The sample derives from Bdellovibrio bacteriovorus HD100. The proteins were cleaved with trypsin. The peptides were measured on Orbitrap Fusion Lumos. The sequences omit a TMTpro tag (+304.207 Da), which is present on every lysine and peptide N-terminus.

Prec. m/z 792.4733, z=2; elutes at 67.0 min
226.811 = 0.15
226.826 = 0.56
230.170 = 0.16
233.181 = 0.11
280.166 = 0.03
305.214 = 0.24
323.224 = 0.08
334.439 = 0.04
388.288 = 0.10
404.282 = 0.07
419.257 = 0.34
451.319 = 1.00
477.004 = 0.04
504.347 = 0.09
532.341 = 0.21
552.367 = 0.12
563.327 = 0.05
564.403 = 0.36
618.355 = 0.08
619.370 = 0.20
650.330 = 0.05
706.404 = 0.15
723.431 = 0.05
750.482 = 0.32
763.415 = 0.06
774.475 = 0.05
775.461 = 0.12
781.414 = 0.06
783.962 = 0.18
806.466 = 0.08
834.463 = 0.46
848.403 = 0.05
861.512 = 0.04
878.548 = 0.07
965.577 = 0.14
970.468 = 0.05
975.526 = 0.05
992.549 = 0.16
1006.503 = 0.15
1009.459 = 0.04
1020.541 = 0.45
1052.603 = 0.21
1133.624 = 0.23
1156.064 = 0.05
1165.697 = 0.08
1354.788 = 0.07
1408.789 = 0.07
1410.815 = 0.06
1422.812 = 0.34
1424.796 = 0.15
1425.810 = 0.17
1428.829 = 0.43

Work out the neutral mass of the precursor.
The neutral mass is 1582.932 Da, from (m/z − 1.00728) × 2.

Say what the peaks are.
451.319 y1 | 834.463 b5 | 1020.541 b6 | 564.403 y2 | 419.257 b1 | 750.482 y3 | 305.214 intact tag | 1133.624 b7 | 1052.603 y6 | 532.341 b2 | 619.370 b3 | 783.962 parent-NH3++ | 992.549 a6 | 706.404 b4 | 965.577 y5 | 504.347 a2 | 1165.697 y7 | 806.466 a5 | 878.548 y4 | 861.512 y4-NH3

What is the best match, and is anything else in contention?
NISSQWIK
Reliability: very high

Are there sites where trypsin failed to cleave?
No missed sites.

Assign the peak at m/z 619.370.
m/z 619.370, ion b3, the first 3 residues (NIS), charge 1+.